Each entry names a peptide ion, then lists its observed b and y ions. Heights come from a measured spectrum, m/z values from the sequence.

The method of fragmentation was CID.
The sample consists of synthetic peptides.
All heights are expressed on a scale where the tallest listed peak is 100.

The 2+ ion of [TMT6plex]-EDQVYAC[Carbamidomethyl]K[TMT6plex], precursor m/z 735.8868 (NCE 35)
[359.21,16] [b1]
[376.28,16] [y1]
[474.24,100] [b2]
[536.31,29] [y2]
[602.30,37] [b3]
[607.34,34] [y3]
[701.37,38] [b4]
[770.41,56] [y4]
[864.43,31] [b5]
[869.48,20] [y5]
[935.47,19] [b6]
[997.53,61] [y6]
[1095.50,9] [b7]
[1112.56,20] [y7]

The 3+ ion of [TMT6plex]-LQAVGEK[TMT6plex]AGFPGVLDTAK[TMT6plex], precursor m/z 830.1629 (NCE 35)
[343.25,12] [b1]
[376.28,17] [y1]
[447.31,10] [y2]
[471.31,15] [b2]
[515.31,11] [y8++]
[542.35,18] [b3]
[548.36,64] [y3]
[588.84,3] [y9++]
[592.87,19] [b7++]
[628.39,28] [b8++]
[641.42,21] [b4]
[656.90,55] [b9++]
[663.39,25] [y4]
[698.44,8] [b5]
[730.44,100] [b10++]
[776.47,30] [y5]
[778.96,12] [b11++]
[807.47,26] [b12++]
[831.50,1] [y12++]
[857.01,21] [b13++]
[875.54,6] [y6]
[896.02,4] [y13++]
[913.55,13] [b14++]
[924.54,38] [y14++]
[932.56,12] [y7]
[971.06,95] [b15++]
[974.07,20] [y15++]
[1009.59,13] [y16++]
[1021.59,8] [b16++]
[1029.61,95] [y8]
[1057.11,7] [b17++]
[1073.62,35] [y17++]
[1176.68,5] [y9]
[1184.74,3] [b7]
[1233.70,13] [y10]
[1255.78,3] [b8]
[1304.74,11] [y11]
[1312.80,4] [b9]
[1459.87,14] [b10]

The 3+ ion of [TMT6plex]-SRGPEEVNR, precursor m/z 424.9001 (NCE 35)
[175.12,32] [y1]
[194.62,12] [y3++]
[237.16,34] [b2++]
[259.14,14] [y4++]
[265.67,12] [b3++]
[289.16,14] [y2]
[314.19,8] [b4++]
[317.20,8] [b1]
[323.66,3] [y5++]
[372.19,18] [y6++]
[378.71,62] [b5++]
[388.23,58] [y3]
[400.70,8] [y7++]
[443.24,73] [b6++]
[473.30,8] [b2]
[478.75,14] [y8++]
[492.77,45] [b7++]
[517.27,70] [y4]
[530.32,3] [b3]
[549.79,100] [b8++]
[646.32,11] [y5]
[743.37,11] [y6]
[756.42,14] [b5]
[800.39,14] [y7]
[885.46,3] [b6]

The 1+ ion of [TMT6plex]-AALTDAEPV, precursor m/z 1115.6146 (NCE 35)
[372.24,2] [b2]
[485.33,6] [b3]
[586.38,5] [b4]
[701.40,34] [b5]
[772.44,19] [b6]
[815.41,1] [y8]
[901.48,100] [b7]
[998.54,8] [b8]

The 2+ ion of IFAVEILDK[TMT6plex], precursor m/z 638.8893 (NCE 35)
[332.20,19] [b3]
[376.28,59] [y1]
[431.27,3] [b4]
[473.29,14] [y6++]
[491.30,100] [y2]
[508.81,4] [y7++]
[560.31,51] [b5]
[582.35,3] [y8++]
[604.39,69] [y3]
[673.39,58] [b6]
[717.47,50] [y4]
[786.48,100] [b7]
[846.51,48] [y5]
[901.50,49] [b8]
[945.58,8] [y6]
[1016.62,7] [y7]

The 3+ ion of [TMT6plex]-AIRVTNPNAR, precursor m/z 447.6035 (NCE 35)
[175.12,16] [y1]
[229.13,34] [y4++]
[246.16,9] [y2]
[285.70,55] [b3++]
[301.21,14] [b1]
[335.23,10] [b4++]
[336.67,3] [y6++]
[360.20,10] [y3]
[385.76,45] [b5++]
[414.29,31] [b2]
[442.78,69] [b6++]
[457.25,71] [y4]
[464.26,9] [y8++]
[491.31,50] [b7++]
[520.80,24] [y9++]
[548.33,100] [b8++]
[570.39,59] [b3]
[571.29,45] [y5]
[583.85,64] [b9++]
[672.34,16] [y6]
[770.51,3] [b5]
[771.41,14] [y7]

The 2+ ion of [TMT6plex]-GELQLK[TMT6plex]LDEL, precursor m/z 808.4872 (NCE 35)
[287.19,1] [b1]
[416.23,10] [b2]
[529.32,5] [b3]
[564.36,15] [b6++]
[620.91,10] [b7++]
[657.38,10] [b4]
[678.42,100] [b8++]
[742.94,25] [b9++]
[770.46,6] [b5]
[846.51,8] [y5]
[959.60,6] [y6]
[1087.66,4] [y7]
[1127.72,1] [b6]
[1200.74,9] [y8]
[1329.78,3] [y9]

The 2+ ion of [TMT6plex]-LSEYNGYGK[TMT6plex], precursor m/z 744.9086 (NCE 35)
[343.25,39] [b1]
[376.28,15] [y1]
[384.22,1] [y5++]
[430.29,25] [b2]
[433.30,41] [y2]
[530.27,2] [y7++]
[559.33,73] [b3]
[573.79,1] [y8++]
[596.36,19] [y3]
[653.38,57] [y4]
[722.39,53] [b4]
[767.42,54] [y5]
[836.44,43] [b5]
[893.46,23] [b6]
[930.49,85] [y6]
[1056.52,32] [b7]
[1059.53,29] [y7]
[1113.54,16] [b8]
[1146.56,100] [y8]

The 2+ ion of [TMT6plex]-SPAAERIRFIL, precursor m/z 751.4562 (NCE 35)
[317.20,25] [b1]
[409.27,2] [y6++]
[421.24,4] [b6++]
[485.29,7] [b3]
[544.83,2] [y9++]
[548.36,15] [y4]
[556.33,49] [b4]
[593.36,29] [y10++]
[629.37,18] [b9++]
[661.44,13] [y5]
[685.37,100] [b5]
[817.54,38] [y6]
[841.47,9] [b6]
[946.58,2] [y7]
[954.56,4] [b7]
[1017.62,2] [y8]
[1185.71,22] [y10]

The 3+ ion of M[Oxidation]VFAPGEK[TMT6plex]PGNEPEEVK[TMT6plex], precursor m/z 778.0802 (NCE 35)
[247.11,5] [b2]
[376.28,12] [y1]
[394.18,20] [b3]
[415.74,5] [y5++]
[465.22,15] [b4]
[475.34,7] [y2]
[553.30,7] [b8++]
[601.83,2] [b9++]
[604.39,5] [y3]
[614.32,27] [y9++]
[619.29,7] [b6]
[630.34,7] [b10++]
[687.36,5] [b11++]
[733.43,17] [y4]
[748.33,15] [b7]
[751.88,27] [b12++]
[792.95,10] [y10++]
[830.48,39] [y5]
[857.47,7] [y11++]
[885.99,7] [y12++]
[929.45,5] [b15++]
[934.51,100] [y13++]
[959.52,2] [y6]
[970.03,51] [y14++]
[978.98,5] [b16++]
[1043.56,44] [y15++]
[1105.59,7] [b8]
[1227.64,10] [y9]